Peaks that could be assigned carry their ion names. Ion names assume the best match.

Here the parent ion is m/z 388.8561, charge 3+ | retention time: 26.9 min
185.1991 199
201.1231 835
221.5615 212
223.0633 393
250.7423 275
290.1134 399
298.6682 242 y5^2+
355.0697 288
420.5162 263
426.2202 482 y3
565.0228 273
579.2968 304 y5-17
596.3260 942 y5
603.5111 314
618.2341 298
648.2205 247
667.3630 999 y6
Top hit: YGNYAGLNHR [90%]
Chemical formula: C51H73N17O15 | Calculated mass: 1163.5472 Da | Backbone bonds with an ion: 3 of 9 | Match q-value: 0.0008 | Protein match: Elongation factor G (fusA-1, Q8KAG9) | Residues: 76-85 | Neutral mass: 1163.546 Da | Residues whose order the peaks leave open: Y1-Y4, G6-L7, N8-R10

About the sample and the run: The sample derives from Chlorobaculum tepidum TLS. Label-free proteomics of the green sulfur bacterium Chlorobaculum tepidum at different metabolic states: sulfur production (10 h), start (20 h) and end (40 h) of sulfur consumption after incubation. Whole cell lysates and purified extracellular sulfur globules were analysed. Sample conditions: material: extracellular sulfur globules; time: 40 hours post incubation. Proteins were proteolysed with trypsin. How were the ions fragmented? By HCD.